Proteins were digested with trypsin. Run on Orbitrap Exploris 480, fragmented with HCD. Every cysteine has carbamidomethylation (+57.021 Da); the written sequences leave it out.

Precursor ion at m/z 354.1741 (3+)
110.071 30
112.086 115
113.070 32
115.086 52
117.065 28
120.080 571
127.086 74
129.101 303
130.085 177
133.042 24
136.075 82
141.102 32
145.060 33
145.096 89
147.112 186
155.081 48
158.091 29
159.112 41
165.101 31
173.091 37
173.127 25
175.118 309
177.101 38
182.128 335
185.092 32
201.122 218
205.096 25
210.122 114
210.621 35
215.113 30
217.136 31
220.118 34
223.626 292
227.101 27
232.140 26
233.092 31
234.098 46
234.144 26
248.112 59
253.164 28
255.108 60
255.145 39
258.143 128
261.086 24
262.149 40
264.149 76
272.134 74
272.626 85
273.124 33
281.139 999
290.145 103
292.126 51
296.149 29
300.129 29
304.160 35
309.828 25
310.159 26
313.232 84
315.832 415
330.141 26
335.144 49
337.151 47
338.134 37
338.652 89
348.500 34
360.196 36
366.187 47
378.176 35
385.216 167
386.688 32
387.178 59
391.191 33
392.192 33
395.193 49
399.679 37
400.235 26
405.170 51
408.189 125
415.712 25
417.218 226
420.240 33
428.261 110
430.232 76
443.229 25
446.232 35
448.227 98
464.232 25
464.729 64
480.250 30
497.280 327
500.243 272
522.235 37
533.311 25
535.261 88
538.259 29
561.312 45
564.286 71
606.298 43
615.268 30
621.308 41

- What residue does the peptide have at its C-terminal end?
  Arginine, R.

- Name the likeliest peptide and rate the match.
  DLRDDRDR 0.90; DRLDDRDR 0.05

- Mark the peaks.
  112.086 [immonium R-NH3] | 158.091 [y1-NH3] | 175.118 [y1] | 201.122 [a2] | 215.113 [y3-NH3^2] | 223.626 [y3^2] | 272.134 [y2-H2O] | 272.626 [y4-NH3^2] | 281.139 [y4^2] | 290.145 [y2] | 315.832 [y7^3] | 330.141 [y5-NH3^2] | 338.652 [y5^2] | 348.500 [precursor-NH3^3] | 385.216 [b3] | 408.189 [y6-NH3^2] | 464.729 [y7-NH3^2] | 500.243 [b4] | 615.268 [b5]